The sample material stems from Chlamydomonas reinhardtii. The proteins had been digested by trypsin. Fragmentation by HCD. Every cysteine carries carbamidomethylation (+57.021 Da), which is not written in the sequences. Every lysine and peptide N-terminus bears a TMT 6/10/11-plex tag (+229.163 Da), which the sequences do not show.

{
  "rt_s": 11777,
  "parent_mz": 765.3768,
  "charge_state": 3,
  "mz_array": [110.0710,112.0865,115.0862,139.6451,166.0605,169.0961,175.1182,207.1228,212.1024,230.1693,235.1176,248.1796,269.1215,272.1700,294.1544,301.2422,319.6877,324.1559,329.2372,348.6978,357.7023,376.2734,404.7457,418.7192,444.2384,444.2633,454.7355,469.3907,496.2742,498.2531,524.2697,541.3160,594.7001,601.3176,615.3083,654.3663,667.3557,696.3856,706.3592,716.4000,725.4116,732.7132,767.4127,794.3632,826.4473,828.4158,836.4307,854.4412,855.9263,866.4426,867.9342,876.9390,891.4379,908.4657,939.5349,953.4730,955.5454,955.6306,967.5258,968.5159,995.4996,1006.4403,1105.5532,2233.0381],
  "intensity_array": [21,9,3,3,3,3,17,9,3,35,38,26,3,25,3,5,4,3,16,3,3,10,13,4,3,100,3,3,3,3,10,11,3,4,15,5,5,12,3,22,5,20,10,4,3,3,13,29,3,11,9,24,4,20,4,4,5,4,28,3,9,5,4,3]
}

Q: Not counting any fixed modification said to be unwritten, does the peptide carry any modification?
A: Yes. The peptide carries the following: phosphorylation on S17.

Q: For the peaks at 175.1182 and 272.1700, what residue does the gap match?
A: Subtraction gives 97.0518, which matches the residue mass of proline (P) (97.0528).

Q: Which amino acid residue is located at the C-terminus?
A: R (arginine).

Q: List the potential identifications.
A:
* VDPPESLPHSPDGAARS[+79.9663]PR: 99%

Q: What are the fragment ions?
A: 175.12 = y1 | 272.17 = y2 | 794.36 = y7 | 1006.44 = y9 | 329.24 = b1 | 444.26 = b2 | 541.32 = b3 | 767.41 = b5 | 854.44 = b6 | 967.53 = b7 | 601.32 = b9++ | 696.39 = y7-H3PO4 | 348.70 = y7-H3PO4++ | 908.47 = y9-H3PO4 | 454.74 = y9-H3PO4++ | 995.50 = y10-H3PO4 | 498.25 = y10-H3PO4++ | 615.31 = y12-H3PO4++ | 828.42 = y16-H3PO4++ | 876.94 = y17-H3PO4++ | 836.43 = b6-H2O | 301.24 = a1 | 826.45 = a6 | 939.53 = a7 | 732.71 = p-H3PO4+++ | 207.12 = PH-CO internal | 235.12 = PH internal | 324.16 = PPE internal | 524.27 = PPESL internal | 110.07 = imm(H) | 112.09 = imm(R-NH3) | 230.17 = tag ion

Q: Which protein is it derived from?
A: EF-hand domain-containing protein (CHLRE_17g735750v5, A0A2K3CRD3), residues 76 to 94.

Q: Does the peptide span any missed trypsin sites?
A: Yes, 1: after R16.

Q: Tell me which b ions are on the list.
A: b1, b2, b3, b5, b6, b7 and b9.

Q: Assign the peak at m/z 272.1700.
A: Ion: y2. m/z: 272.1700. Corresponds to the last 2 residues (PR), charge 1+.